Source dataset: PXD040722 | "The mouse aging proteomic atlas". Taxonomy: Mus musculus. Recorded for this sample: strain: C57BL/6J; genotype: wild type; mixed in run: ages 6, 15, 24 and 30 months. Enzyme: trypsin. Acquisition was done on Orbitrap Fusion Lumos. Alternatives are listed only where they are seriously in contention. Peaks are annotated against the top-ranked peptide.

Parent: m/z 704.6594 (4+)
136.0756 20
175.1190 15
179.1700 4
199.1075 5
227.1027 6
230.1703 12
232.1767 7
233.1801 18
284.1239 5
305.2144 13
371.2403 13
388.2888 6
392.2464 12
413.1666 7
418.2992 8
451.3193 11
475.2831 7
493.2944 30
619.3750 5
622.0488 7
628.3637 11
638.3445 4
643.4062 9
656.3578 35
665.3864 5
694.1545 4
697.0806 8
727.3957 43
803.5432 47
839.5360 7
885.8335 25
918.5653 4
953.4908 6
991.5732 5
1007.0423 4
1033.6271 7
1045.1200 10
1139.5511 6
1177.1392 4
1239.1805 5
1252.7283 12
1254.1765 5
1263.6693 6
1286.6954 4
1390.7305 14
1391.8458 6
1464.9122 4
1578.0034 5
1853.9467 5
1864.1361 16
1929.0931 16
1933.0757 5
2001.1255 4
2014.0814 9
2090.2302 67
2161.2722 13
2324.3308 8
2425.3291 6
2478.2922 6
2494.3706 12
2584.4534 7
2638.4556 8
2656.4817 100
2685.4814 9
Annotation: 175.12 -> y1, 371.24 -> y3, 803.54 -> y4, 918.57 -> y5, 1464.91 -> y7, 1578.00 -> y8, 1045.12 -> y13 2+, 697.08 -> y13 3+, 392.25 -> b1, 493.29 -> b2, 656.36 -> b3, 727.40 -> b4, 953.49 -> b6, 1139.55 -> b8, 1007.04 -> b13 2+, 475.28 -> b2-H2O, 638.34 -> b3-H2O, 628.36 -> a3, 284.12 -> int(PEG), 413.17 -> int(PEGE), 136.08 -> immonium Y, 305.21 -> whole tag
First choice: [+304.2071]-STYAPEGEVLK[+304.2071]NDK[+304.2071]PVR
Conf.: 0.99
PTMs: a TMTpro tag on the N-terminus, a TMTpro tag on K11 and a TMTpro tag on K14 | Theoretical neutral mass: 2814.6061 Da | Error: +0.8 ppm | Explained intensity: 38% | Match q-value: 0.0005 | Source protein: Sarcoplasmic/endoplasmic reticulum calcium ATPase 1 (Atp2a1, Q8R429) | Protein's organism: Mus musculus | Order taken from the database: P5-E6, G7-E8, K11-N12, P15-V16